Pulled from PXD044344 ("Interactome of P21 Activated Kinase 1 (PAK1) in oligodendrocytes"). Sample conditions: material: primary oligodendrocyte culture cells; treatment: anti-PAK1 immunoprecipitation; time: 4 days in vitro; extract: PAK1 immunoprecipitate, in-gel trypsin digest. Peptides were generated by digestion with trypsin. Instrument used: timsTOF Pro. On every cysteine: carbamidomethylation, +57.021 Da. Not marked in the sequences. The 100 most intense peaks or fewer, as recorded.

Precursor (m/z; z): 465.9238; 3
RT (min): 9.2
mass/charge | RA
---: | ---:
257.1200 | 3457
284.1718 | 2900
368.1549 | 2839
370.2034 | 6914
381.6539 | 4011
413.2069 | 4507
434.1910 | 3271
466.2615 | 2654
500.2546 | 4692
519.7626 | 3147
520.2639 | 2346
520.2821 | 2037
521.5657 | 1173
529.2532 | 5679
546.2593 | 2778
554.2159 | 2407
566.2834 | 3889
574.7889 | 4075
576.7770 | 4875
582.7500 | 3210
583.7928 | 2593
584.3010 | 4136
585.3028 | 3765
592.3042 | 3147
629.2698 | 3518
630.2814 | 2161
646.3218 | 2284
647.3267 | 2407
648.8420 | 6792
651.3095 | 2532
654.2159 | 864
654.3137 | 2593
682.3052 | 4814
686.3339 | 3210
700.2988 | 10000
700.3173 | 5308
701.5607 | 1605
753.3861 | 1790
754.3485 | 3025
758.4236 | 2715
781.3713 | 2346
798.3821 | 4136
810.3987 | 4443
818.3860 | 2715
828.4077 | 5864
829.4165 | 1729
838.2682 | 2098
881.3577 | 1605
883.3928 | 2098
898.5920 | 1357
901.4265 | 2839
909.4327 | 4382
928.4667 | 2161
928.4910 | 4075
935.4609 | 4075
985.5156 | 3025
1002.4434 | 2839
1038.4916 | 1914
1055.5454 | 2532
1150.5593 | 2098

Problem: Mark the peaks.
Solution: 284.1718 y2 | 370.2034 internal-LQQ | 413.2069 y3 | 500.2546 y4 | 519.7626 y9-NH3++ | 520.2639 y9-NH3++ iso1 | 583.7928 y10-NH3++ | 592.3042 y10++ | 648.8420 y11++ | 682.3052 y6-H2O | 700.3173 y6 | 810.3987 y7-H2O | 828.4077 y7 | 829.4165 y7 iso1 | 1055.5454 y9

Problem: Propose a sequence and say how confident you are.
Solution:
  VLQQVKAESEHK (confidence 99%)

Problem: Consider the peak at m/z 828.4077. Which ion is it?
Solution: Identity of m/z 828.4077: y7 - the last 7 residues (KAESEHK), charge 1+.